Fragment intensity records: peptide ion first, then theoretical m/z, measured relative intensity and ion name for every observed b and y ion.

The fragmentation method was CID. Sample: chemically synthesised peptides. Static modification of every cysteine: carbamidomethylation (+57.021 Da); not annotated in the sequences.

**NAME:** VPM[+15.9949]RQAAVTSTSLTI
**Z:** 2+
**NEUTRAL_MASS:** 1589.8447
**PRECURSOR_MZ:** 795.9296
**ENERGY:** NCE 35
ProductMz;height;label
233.150;32;y2
344.164;5;b3
346.234;26;y3
385.703;25;b7++
433.266;23;y4
435.237;11;b8++
485.761;21;b9++
500.265;26;b4
529.277;74;b10++
534.313;48;y5
579.800;53;b11++
621.345;239;y6
623.316;122;b12++
624.351;33;y12++
628.324;61;b5
679.858;429;b13++
697.869;8;y13++
699.361;231;b6
722.393;439;y7
730.382;607;b14++
746.395;182;y14++
770.398;336;b7
821.461;62;y8
869.466;999;b8
892.499;42;y9
963.536;17;y10
970.514;377;b9
1057.546;131;b10
1091.594;20;y11
1158.594;180;b11
1245.626;109;b12
1247.695;19;y12
1358.710;157;b13
1394.731;11;y13
1459.757;2;b14
//

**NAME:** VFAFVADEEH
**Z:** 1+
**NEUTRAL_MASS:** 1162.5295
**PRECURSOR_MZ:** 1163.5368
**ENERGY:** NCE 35
ProductMz;height;label
414.162;158;y3
465.250;232;b4
529.189;471;y4
564.318;235;b5
600.226;818;y5
635.355;195;b6
699.294;519;y6
750.382;309;b7
846.363;676;y7
879.425;499;b8
917.400;674;y8
1008.467;999;b9
1064.468;95;y9
//

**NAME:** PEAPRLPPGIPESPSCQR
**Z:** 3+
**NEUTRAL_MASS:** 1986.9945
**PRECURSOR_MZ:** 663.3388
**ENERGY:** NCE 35
ProductMz;height;label
227.103;53;b2
232.108;1;y3++
275.624;3;y4++
276.150;3;b5++
298.140;25;b3
303.178;3;y2
324.150;17;y5++
332.692;3;b6++
367.666;27;y6++
381.219;15;b7++
395.193;1;b4
429.745;8;b8++
432.187;3;y7++
458.256;100;b9++
463.208;13;y3
480.714;999;y8++
514.798;471;b10++
537.256;19;y9++
550.240;20;y4
551.294;25;b5
563.324;69;b11++
565.767;6;y10++
614.293;22;y11++
627.846;81;b12++
647.293;182;y5
671.362;20;b13++
719.361;12;y13++
719.888;12;b14++
734.325;211;y6
761.430;4;b7
763.404;11;b15++
797.412;3;y14++
843.419;8;b16++
845.938;46;y15++
858.483;7;b8
863.368;56;y7
881.457;114;y16++
907.449;10;b17++
915.505;107;b9
945.978;20;y17++
960.420;445;y8
1028.589;683;b10
1073.504;3;y9
1125.641;1;b11
1130.526;5;y10
1227.579;2;y11
1254.684;8;b12
1324.631;3;y12
1341.716;6;b13
1438.769;1;b14
//